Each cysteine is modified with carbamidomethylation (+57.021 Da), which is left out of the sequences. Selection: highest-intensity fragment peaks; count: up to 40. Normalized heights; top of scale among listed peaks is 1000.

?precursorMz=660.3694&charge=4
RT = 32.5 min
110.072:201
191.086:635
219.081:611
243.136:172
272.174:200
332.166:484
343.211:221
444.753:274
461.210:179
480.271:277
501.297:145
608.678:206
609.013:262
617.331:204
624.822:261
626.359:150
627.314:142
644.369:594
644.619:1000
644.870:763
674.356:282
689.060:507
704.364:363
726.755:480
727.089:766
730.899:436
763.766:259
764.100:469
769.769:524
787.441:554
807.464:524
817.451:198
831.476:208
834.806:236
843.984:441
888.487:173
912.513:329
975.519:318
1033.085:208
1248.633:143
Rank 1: M[+15.9949]ALEIGALHLILVCLSALSHHAPR (0.99)
Mods: oxidation on M1; Mass error: +9.0 ppm; Intensity explained: 87%; Cleavages seen: 18 of 23; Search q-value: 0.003; Precursor neutral mass: 2637.448 Da; Residues whose order the peaks leave open: M1-A2, G6-L8, C14-L15, P23-R24
Assignments:
| m/z | ion |
|---|---|
| 272.174 | y(2) |
| 343.211 | y(3) |
| 480.271 | y(4) |
| 617.331 | y(5) |
| 704.364 | y(6) |
| 817.451 | y(7) |
| 888.487 | y(8) |
| 975.519 | y(9) |
| 1248.633 | y(11) |
| 624.822 | y(11)++ |
| 674.356 | y(12)++ |
| 730.899 | y(13)++ |
| 787.441 | y(14)++ |
| 843.984 | y(15)++ |
| 912.513 | y(16)++ |
| 608.678 | y(16)+++ |
| 1033.085 | y(19)++ |
| 689.060 | y(19)+++ |
| 726.755 | y(20)+++ |
| 769.769 | y(21)+++ |
| 807.464 | y(22)+++ |
| 219.081 | b(2) |
| 332.166 | b(3) |
| 461.210 | b(4) |
| 191.086 | a(2) |
| 644.369 | prec-CH4SO++++ |
| 243.136 | int(LE) |
| 110.072 | Imm-H |
| 609.013 | y(16)+++ 13C |
| 644.619 | prec-CH4SO++++ 13C |
| 644.870 | prec-CH4SO++++ 13C2 |
| 727.089 | y(20)+++ 13C |

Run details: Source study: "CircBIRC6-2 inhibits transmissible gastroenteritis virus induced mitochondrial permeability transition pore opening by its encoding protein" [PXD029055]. The sample material stems from Sus scrofa domesticus. The sample: strain: IPEC-J2; material: cells; genotype: overexpression of Flag-BIRC6-236aa; treatment: TGEV infection; dose: 1 MOI; time: 12 h after infection. The sample was digested using trypsin. Note that the data were acquired on Orbitrap Fusion Lumos with HCD fragmentation.